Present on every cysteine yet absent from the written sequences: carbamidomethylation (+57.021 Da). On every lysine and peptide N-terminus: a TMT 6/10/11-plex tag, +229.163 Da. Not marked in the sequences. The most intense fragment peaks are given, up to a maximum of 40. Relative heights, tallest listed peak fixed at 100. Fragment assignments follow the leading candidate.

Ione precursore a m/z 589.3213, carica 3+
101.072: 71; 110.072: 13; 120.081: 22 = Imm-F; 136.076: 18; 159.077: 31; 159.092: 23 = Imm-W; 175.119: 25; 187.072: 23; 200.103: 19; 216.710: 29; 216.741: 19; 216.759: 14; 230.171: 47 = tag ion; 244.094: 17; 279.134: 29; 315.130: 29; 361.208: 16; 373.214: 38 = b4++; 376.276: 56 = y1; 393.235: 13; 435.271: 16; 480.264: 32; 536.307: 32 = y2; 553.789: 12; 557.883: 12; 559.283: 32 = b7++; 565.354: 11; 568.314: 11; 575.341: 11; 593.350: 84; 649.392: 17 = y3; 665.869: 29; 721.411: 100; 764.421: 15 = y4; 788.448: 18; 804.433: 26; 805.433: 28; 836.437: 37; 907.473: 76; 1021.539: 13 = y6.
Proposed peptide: RFPDAWDICK - 0.99
PTMs: only the fixed ones; Precursor mass error: +1.9 ppm; Cleavages seen: 5 of 9; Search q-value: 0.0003; Observed mass: 1764.942 Da; Order not fixed by the main ion series: R1-D4, A5-W6

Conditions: This sample is of Rattus norvegicus origin. Recorded for this sample: material: adenohypophysis; multiplexed conditions: negative control and GnRH (gonadorelin) treated. Enzyme: trypsin. Instrument = Q Exactive HF; fragmentation = HCD.